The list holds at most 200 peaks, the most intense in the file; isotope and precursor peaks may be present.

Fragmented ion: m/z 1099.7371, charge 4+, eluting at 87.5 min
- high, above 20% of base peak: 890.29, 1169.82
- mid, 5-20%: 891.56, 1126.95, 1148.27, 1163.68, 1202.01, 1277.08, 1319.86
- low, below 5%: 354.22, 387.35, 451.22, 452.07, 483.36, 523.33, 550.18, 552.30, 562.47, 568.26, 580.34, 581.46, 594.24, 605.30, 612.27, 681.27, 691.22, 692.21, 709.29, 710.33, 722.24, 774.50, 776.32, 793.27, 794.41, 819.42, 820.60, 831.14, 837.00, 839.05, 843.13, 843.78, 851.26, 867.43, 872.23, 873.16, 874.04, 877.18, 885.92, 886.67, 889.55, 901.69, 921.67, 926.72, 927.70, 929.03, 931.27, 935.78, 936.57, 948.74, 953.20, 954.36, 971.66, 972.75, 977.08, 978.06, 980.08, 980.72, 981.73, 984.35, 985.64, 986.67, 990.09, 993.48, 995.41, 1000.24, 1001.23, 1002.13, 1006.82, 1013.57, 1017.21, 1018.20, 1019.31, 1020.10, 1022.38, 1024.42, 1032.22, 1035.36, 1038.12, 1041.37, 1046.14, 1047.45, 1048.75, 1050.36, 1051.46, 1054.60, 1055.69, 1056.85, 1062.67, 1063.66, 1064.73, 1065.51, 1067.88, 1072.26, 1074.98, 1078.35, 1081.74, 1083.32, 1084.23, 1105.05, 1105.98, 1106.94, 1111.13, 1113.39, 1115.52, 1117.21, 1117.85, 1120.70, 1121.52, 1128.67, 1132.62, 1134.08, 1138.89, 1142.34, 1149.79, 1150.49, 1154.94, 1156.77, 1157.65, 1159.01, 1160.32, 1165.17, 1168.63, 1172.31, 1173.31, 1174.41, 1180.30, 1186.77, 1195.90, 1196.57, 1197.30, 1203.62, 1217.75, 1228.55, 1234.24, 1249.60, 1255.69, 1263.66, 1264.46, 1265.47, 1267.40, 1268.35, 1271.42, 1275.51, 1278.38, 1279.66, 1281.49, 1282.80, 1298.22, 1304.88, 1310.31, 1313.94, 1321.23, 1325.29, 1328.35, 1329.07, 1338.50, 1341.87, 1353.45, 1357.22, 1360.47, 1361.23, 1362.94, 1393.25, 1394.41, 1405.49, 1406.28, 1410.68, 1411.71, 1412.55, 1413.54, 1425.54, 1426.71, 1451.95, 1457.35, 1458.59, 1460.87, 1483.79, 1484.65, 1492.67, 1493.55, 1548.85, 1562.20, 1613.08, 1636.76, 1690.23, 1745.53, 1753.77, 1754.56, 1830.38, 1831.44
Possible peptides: {"[+229.1629]-LM[+15.9949]DILYASEEHEGHTEEPEAEEQAHEQQPPQQEEY": "90%"}
Modifications: a TMT 6/10/11-plex tag on the N-terminus and oxidation on M2 | Error: -1.0 ppm | Explained intensity: 64% | Cleavages seen: 8 of 34 | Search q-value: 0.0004 | Protein's organism: Homo sapiens | Precursor neutral mass: 4394.919 Da
Assigned peaks: 890.29 = y7, 1041.37 = b25 3+, 1115.52 = b17 2+, 1126.95 = b27 3+, 1148.27 = y19 2+, 1154.94 = b18-H2O 2+, 1163.68 = b28-H2O 3+ or b18 2+, 1169.82 = b28 3+, 1202.01 = b29 3+, 1277.08 = b31 3+, 1362.94 = b33 3+

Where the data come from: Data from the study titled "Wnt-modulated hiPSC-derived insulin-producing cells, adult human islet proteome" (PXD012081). Source organism: Homo sapiens. The sample: run type: fraction series; material: hiPSC-derived pancreatic endocrine cells and adult pancreatic islets (mixed in TMT pool); extract: basic pH reversed-phase peptide fraction. Proteolytic enzyme: trypsin. The mass spectrometer used was Orbitrap Fusion, with CID as the fragmentation method. Fragment masses are of low resolution, good to about 0.5 m/z.